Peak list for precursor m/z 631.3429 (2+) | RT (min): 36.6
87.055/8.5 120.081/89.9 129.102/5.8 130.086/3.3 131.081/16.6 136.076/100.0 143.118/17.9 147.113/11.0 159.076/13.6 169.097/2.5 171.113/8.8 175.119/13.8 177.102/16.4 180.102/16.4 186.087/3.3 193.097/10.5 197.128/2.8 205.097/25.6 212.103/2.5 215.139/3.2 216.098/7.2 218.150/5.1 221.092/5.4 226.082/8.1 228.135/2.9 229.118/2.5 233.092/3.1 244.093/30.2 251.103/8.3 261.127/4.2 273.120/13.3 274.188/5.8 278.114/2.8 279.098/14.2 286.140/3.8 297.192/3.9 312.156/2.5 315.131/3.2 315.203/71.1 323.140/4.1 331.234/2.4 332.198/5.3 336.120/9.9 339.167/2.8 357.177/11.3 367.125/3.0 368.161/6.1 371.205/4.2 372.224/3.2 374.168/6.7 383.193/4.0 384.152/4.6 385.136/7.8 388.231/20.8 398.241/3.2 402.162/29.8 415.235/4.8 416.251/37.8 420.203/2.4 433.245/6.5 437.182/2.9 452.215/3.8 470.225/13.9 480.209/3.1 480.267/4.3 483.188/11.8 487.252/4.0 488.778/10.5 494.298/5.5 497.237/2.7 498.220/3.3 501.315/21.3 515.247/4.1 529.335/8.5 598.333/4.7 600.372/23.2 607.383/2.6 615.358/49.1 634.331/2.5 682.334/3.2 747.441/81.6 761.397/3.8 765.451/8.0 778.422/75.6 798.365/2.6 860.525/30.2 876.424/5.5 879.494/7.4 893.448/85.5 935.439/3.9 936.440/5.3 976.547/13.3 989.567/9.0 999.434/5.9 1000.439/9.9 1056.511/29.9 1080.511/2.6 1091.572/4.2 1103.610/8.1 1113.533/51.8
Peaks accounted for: 147.113 -> y1, 218.150 -> y2, 315.203 -> y3, 416.251 -> y4, 529.335 -> y5, 600.372 -> y6, 747.441 -> y7, 860.525 -> y8, 989.567 -> y9, 1103.610 -> y10, 159.076 -> b2, 273.120 -> b3, 402.162 -> b4, 515.247 -> b5, 129.102 -> y1-H2O, 130.086 -> y1-NH3, 297.192 -> y3-H2O, 398.241 -> y4-H2O, 384.152 -> b4-H2O, 385.136 -> b4-NH3, 497.237 -> b5-H2O, 498.220 -> b5-NH3, 131.081 -> a2, 374.168 -> a4, 487.252 -> a5, 315.131 -> int ANE, 332.198 -> int IFA, 339.167 -> int NEI-H2O, 357.177 -> int NEI, 433.245 -> int FAIT, 87.055 -> imm(N), 120.081 -> imm(F)
Peptide call: SANEIFAITPAK
Est. probability: 99%
Modifications: none
Molecular formula: C57H92N14O18
Calculated mass: 1260.6714 Da
Mass error: -0.1 ppm
Share of listed intensity explained: 39%
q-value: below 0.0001
Order taken from the database: S1-A2
Probably co-isolated: FGYDYNLNVR/2 at m/z 630.80, with 175.119 -> y1, 205.097 -> b2, 274.188 -> y2, 368.161 -> b3, 388.231 -> y3, 483.188 -> b4, 501.315 -> y4, 615.358 -> y5, 778.422 -> y6, 893.448 -> y7, 1056.511 -> y8, 1113.533 -> y9

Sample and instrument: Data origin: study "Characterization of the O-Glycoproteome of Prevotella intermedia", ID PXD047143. The sample was taken from Prevotella intermedia ATCC 25611 = DSM 20706. The sample: strain: ATCC 25611. Enzymatic digestion was performed using trypsin. Recorded on Orbitrap Fusion Lumos.